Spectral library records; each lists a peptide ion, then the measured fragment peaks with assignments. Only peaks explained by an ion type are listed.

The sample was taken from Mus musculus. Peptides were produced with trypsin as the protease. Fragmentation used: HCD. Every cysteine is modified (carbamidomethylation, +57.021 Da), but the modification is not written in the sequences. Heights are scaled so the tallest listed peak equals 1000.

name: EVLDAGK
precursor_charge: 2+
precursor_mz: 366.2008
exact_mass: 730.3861
mz: [102.055,129.102,130.086,147.113,185.165,186.124,187.108,201.123,204.134,211.108,213.160,229.118,244.093,258.145,275.171,300.155,373.171,390.198,503.282]
ab: [173,1000,405,570,458,138,58,441,528,94,48,216,53,153,563,43,58,466,353]
assignment: ["a1","y1-H2O","y1-NH3","y1","int(VL-CO)","y2-H2O","y2-NH3","a2","y2","b2-H2O","int(VL)","b2","int(DAG)","y3-NH3","y3","int(LDA)","y4-NH3","y4","y5"]
Chance of being right: 98%

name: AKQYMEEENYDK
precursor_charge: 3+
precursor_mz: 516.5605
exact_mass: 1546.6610
mz: [102.055,104.053,129.102,130.086,136.076,147.113,200.140,244.129,262.140,328.198,425.203,491.261,522.220,539.246,622.301,650.277,668.288,779.316,797.330,908.361,926.373]
ab: [479,313,1000,231,661,431,112,53,212,30,120,146,36,167,30,90,132,34,124,68,68]
assignment: ["E immonium","M immonium","y1-H2O","y1-NH3","Y immonium","y1","b2","y2-H2O","y2","b3","y3","b4","y4-NH3","y4","b5","y5-H2O","y5","y6-H2O","y6","y7-H2O","y7"]
Chance of being right: 99%

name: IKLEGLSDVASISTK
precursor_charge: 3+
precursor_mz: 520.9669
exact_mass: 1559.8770
mz: [102.055,129.102,130.086,147.113,159.092,225.160,230.150,242.186,248.160,258.146,282.145,300.155,335.192,371.228,413.239,448.278,535.309,541.334,588.334,606.346,654.419,705.415,820.443,838.470,856.477]
ab: [101,1000,142,218,43,37,45,222,118,35,55,82,256,84,36,81,235,60,49,373,46,63,46,36,163]
assignment: ["E immonium","y1-H2O","y1-NH3","y1","y3-H2O²⁺","b2-NH3","y2-H2O","b2","y2","int(GLS)","int(LEG-H2O)","int(LEG)","y3","b7²⁺","int(LEGL)","y4","y5","b5","y6-H2O","y6","b6","y7","y8","b8-H2O","b8"]
Chance of being right: 99%

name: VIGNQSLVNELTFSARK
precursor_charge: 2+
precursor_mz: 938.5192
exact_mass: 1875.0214
mz: [101.072,129.102,159.076,172.072,185.165,213.160,216.098,226.082,242.186,243.109,244.093,270.181,285.156,300.130,303.214,356.229,374.250,384.224,413.215,461.283,495.256,512.283,581.304,582.289,599.316,608.352,694.389,709.399,737.909,822.481,832.450,951.521,1036.544,1065.568,1164.639,1277.720,1364.752,1365.756,1492.803,1663.873,1664.863]
ab: [118,58,43,173,1000,386,55,152,42,221,46,134,130,225,109,49,44,55,63,281,46,49,68,51,56,258,60,249,41,225,43,144,115,543,348,181,245,312,53,115,130]
assignment: ["Q immonium","y1-H2O","int(SA)","int(GN)","a2","b2","int(QS)","int(NE-H2O)","a3","int(NQ)","int(NE)","b3","int(IGN)","int(GNQ)","y2","a4","y3","b4","int(IGNQ)","y4","b5-NH3","b5","b6-H2O","b6-NH3","b6","y5","b7-H2O","y6","y13-H2O²⁺","y7","y15²⁺","y8","b10-H2O","y9","y10","y11","y12","y12 isotope","y13","y15","y15 isotope"]
Chance of being right: 99%

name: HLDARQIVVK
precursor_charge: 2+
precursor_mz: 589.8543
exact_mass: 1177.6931
mz: [110.072,129.102,130.086,147.113,223.155,251.151,348.166,361.190,417.732,467.266,813.529,834.465,905.531,911.522,928.554,933.525,1041.637]
ab: [1000,397,431,458,449,453,122,170,680,197,310,104,154,95,455,113,364]
assignment: ["H immonium","y1-H2O","y1-NH3","y1","a2","b2","b3-H2O","b6²⁺","b7²⁺","b8²⁺","y7","b7","a8","y8-NH3","y8","b8","y9"]
Chance of being right: 99%

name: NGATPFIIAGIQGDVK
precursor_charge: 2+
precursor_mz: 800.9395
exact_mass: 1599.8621
mz: [120.081,129.102,147.113,172.071,173.092,186.087,215.114,217.134,225.098,226.082,243.109,245.128,246.181,299.171,301.114,326.145,327.130,344.157,358.212,418.229,471.296,529.260,546.289,599.352,716.393,787.430,900.512,1013.597,1160.658,1257.707]
ab: [328,93,359,548,93,157,182,483,99,169,1000,825,181,105,121,88,107,388,380,115,102,102,312,166,391,537,615,191,125,440]
assignment: ["F immonium","y1-H2O","y1","b2","int(AT)","int(QG)","a3","int(PF-CO)","b3-H2O","b3-NH3","b3","int(PF)","y2","int(GIQ)","int(QGD)","b4-H2O","b4-NH3","b4","int(PFI)","y4","int(PFII)","y5-NH3","y5","int(PFIIAG)","y7","y8","y9","y10","y11","y12"]
Chance of being right: 99%